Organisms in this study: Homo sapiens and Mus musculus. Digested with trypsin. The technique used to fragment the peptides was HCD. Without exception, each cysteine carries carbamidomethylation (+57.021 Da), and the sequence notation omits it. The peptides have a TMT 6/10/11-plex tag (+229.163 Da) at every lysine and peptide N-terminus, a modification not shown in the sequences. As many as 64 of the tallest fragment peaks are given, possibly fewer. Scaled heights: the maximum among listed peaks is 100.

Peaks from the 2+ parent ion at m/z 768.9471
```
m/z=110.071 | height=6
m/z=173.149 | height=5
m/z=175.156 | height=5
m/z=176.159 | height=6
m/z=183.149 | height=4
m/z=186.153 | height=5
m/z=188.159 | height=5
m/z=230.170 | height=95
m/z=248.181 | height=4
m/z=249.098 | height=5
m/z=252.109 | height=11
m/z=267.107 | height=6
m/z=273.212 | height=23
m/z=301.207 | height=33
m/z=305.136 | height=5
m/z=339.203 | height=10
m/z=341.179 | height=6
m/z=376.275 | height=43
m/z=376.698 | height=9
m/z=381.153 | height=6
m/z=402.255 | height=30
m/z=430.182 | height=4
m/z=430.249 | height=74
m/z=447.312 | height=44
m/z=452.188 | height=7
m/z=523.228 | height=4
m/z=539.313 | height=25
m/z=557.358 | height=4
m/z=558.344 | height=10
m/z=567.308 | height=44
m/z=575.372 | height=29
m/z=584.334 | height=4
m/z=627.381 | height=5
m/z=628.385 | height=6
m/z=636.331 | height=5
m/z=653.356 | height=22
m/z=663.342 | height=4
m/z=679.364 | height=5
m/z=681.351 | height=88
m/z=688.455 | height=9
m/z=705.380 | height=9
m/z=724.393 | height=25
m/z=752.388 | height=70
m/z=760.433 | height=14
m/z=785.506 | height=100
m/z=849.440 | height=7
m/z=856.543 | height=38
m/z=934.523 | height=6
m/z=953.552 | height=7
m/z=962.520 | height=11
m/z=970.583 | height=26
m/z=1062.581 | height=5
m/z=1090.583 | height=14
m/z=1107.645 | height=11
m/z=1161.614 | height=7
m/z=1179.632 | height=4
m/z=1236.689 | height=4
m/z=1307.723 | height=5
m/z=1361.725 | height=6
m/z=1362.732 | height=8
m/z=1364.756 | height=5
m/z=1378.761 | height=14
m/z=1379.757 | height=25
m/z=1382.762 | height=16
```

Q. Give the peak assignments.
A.
y5	785.51
whole tag	230.17
b4	681.35
b2	430.25
b5	752.39
b3	567.31
y2	447.31
y1	376.28
y6	856.54
b1	301.21
a2	402.26
y3	575.37
y7	970.58
a5	724.39
a3	539.31
a1	273.21
a4	653.36
parent-NH3^2+	760.43
b8	1090.58
b7	962.52
y8	1107.65
int(HN)	252.11
y3-NH3	558.34
int(PLQ)	339.20
b5^2+	376.70
y4	688.46
b9	1161.61
y7-NH3	953.55
b6	849.44
int(EHNA)	452.19
int(EHN)	381.15
immonium H	110.07
int(EH)	267.11
a7	934.52
int(EH-H2O)	249.10
a8	1062.58
y9	1236.69
b4-H2O	663.34
y3-H2O	557.36

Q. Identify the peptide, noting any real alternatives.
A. AEHNAPLQAK
Estimated probability: 99%

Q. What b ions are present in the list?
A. b1, b2, b3, b4, b5, b6, b7, b8 and b9.

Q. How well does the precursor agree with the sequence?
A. Theory gives m/z 768.9486; the error is then -1.9 ppm.

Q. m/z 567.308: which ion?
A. m/z 567.308 corresponds to b3, i.e. the first 3 residues (AEH), charge 1+.